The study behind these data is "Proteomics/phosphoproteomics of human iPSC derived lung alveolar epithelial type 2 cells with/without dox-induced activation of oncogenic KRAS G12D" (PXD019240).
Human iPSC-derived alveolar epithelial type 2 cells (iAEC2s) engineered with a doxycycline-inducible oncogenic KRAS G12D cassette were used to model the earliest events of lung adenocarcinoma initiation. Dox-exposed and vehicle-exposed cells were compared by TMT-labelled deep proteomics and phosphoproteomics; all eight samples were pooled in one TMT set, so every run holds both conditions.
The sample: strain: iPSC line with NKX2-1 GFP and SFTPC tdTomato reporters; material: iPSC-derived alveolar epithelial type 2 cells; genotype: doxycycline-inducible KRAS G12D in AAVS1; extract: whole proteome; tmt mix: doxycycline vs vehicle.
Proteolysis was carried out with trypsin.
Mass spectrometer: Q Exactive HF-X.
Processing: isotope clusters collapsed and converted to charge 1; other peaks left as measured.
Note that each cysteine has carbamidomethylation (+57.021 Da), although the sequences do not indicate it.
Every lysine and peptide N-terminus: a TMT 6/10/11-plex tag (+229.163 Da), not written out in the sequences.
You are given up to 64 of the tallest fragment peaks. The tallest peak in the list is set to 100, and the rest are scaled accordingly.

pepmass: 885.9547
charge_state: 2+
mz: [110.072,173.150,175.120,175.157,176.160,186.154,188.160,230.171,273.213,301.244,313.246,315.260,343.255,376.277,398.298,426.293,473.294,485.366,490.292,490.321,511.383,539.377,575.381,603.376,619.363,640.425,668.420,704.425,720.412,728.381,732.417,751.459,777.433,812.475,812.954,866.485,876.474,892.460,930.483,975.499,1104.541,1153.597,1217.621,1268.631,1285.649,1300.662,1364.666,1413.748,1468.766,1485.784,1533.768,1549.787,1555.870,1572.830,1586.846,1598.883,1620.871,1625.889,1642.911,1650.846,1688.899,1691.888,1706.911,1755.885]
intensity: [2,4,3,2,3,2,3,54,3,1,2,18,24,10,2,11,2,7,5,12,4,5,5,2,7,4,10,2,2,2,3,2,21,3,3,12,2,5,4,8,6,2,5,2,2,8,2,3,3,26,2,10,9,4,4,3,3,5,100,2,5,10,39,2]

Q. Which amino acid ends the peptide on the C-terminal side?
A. Lysine, i.e. K.

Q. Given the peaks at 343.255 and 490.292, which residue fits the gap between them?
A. For a gap of 147.037, the match is methionine (M) with oxidation, with residue mass 147.035.

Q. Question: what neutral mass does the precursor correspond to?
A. (m/z − 1.00728) × 2 = 1769.895 Da.

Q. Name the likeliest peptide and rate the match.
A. LM(ox)IEM(ox)DGTENK
Certainty: 99%

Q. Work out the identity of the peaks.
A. 376.28 y1 | 490.32 y2 | 619.36 y3 | 720.41 y4 | 777.43 y5 | 892.46 y6 | 343.26 b1 | 490.29 b2 | 603.38 b3 | 732.42 b4 | 473.29 y2-NH3 | 975.50 y7-CH4SO | 1104.54 y8-CH4SO | 1217.62 y9-CH4SO | 1364.67 y10-CH4SO | 426.29 b2-CH4SO | 539.38 b3-CH4SO | 668.42 b4-CH4SO | 930.48 b6-CH4SO | 315.26 a1 | 575.38 a3 | 704.43 a4 | 230.17 tag ion

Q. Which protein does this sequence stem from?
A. Alpha-enolase (ENO1, P06733), residues 93 to 103.

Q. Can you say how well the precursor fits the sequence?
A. m/z calculated: 885.9545. Resulting error: +0.2 ppm.

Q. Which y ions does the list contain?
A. y1, y2, y3, y4, y5 and y6.

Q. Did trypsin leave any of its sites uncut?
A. The peptide contains none.